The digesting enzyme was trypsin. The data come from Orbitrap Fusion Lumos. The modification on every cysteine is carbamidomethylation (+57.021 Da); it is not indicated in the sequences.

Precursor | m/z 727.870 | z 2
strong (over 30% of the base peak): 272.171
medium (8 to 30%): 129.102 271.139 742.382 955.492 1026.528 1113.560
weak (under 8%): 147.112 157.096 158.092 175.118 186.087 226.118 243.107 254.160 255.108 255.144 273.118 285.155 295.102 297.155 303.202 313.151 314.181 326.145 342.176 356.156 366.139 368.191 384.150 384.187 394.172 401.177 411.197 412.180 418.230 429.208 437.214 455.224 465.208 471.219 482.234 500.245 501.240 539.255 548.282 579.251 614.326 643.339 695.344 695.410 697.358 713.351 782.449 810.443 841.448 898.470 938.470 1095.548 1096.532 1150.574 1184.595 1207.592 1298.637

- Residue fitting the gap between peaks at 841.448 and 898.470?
  Gap of 57.022 observed, consistent with residue mass 57.021 for glycine (G).

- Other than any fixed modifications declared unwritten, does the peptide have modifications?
  None.

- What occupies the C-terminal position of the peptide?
  Arginine, symbol R.

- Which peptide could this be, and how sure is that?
  GVNASAGGVQINDPR, 99%

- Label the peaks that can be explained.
  129.102 a2+
157.096 b2+
158.092 y1-NH3+
175.118 y1+
186.087 internal NA
254.160 y2-H2O+
255.108 internal NAS-H2O
255.144 y2-NH3+
271.139 b3+
272.171 y2+
273.118 internal NAS
285.155 internal VNA
314.181 a4+
342.176 b4+
411.197 b5-H2O+
412.180 b5-NH3+
429.208 b5+
471.219 internal QIND
482.234 b6-H2O+
500.245 b6+
501.240 y4+
539.255 b7-H2O+
548.282 y11-H2O++
614.326 y5+
695.344 b9-H2O+
713.351 b9+
742.382 y6+
841.448 y7+
898.470 y8+
938.470 y9-NH3+
955.492 y9+
1026.528 y10+
1095.548 y11-H2O+
1096.532 y11-NH3+
1113.560 y11+
1184.595 y12+
1298.637 y13+

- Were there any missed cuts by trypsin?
  No missed sites.

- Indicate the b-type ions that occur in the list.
  b2, b3, b4, b5, b6 and b9.

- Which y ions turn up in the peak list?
  y1, y2, y4, y5, y6, y7, y8, y9, y10, y11, y12 and y13.